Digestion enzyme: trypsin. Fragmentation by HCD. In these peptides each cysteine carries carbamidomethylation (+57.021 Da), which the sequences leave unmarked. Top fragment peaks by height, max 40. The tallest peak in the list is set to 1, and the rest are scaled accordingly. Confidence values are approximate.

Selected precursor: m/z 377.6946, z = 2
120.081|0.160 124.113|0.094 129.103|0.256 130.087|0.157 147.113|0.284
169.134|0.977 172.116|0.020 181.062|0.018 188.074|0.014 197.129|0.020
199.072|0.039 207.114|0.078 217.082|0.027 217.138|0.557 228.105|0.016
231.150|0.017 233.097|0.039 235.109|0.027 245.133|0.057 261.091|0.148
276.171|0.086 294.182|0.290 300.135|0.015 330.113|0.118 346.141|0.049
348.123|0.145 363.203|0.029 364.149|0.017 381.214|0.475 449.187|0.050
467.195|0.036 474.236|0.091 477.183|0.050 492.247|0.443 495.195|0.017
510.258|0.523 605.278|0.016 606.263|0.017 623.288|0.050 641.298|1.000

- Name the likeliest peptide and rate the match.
  LMQ[+0.9840]SFK (0.99)

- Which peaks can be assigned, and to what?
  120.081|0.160[F immonium] 124.113|0.094[?] 129.103|0.256[y(1)-H2O] 130.087|0.157[y(1)-NH3] 147.113|0.284[y(1)]
169.134|0.977[?] 172.116|0.020[?] 181.062|0.018[?] 188.074|0.014[?] 197.129|0.020[?]
199.072|0.039[int(Q[+0.9840]S-H2O)] 207.114|0.078[int(SF-CO)] 217.082|0.027[int(Q[+0.9840]S)] 217.138|0.557[a(2)] 228.105|0.016[?]
231.150|0.017[?] 233.097|0.039[int(MQ[+0.9840]-CO)] 235.109|0.027[int(SF)] 245.133|0.057[b(2)] 261.091|0.148[int(MQ[+0.9840])]
276.171|0.086[y(2)-H2O] 294.182|0.290[y(2)] 300.135|0.015[?] 330.113|0.118[int(MQ[+0.9840]S-H2O)] 346.141|0.049[int(Q[+0.9840]SF-H2O)]
348.123|0.145[int(MQ[+0.9840]S)] 363.203|0.029[y(3)-H2O] 364.149|0.017[int(Q[+0.9840]SF)] 381.214|0.475[y(3)] 449.187|0.050[?]
467.195|0.036[?] 474.236|0.091[?] 477.183|0.050[?] 492.247|0.443[y(4)-H2O] 495.195|0.017[int(MQ[+0.9840]SF)]
510.258|0.523[y(4)] 605.278|0.016[?] 606.263|0.017[?] 623.288|0.050[y(5)-H2O] 641.298|1.000[y(5)]

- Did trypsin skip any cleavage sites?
  It has none.

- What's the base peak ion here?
  m/z 641.298 is assigned as y(5), that is, the last 5 residues (MQSFK), charge 1+.